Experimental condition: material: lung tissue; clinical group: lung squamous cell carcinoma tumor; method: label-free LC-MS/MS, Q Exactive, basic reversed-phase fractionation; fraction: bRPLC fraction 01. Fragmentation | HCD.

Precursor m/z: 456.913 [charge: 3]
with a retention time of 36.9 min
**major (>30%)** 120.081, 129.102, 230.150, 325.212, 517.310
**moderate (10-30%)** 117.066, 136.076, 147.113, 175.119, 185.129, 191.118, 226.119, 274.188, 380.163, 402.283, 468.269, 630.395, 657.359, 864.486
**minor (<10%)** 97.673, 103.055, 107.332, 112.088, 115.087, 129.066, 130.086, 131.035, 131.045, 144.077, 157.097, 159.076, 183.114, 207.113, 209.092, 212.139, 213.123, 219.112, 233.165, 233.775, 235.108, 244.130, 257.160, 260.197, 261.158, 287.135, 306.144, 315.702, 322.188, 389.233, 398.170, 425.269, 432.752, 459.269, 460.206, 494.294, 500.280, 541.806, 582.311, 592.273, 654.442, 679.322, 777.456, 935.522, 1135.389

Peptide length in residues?
11 residues.

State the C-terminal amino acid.
R (arginine).

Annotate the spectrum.
immonium R-17	112.09
immonium F	120.08
a1	131.05
AS internal	159.08
y1	175.12
FA-28 internal	191.12
SF-28 internal	207.11
b3-17^2	209.09
FA internal	219.11
FI-28 internal	233.17
SF internal	235.11
DK internal	244.13
y2-17	257.16
FI internal	261.16
y2	274.19
b2	287.14
FAS internal	306.14
y5^2	315.70
y6^2	389.23
y3	402.28
y7^2	432.75
y8-18^2	459.27
y8^2	468.27
y4-17	500.28
y4	517.31
y9^2	541.81
b5	592.27
y5	630.40
y6	777.46
y7	864.49
y8	935.52

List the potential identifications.
[+43.0058]-DKFASFIDKVR
Confidence: 98%
Close rivals: -

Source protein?
Keratin, type II cytoskeletal 74 (KRT74, Q7RTS7), residues 149 to 159.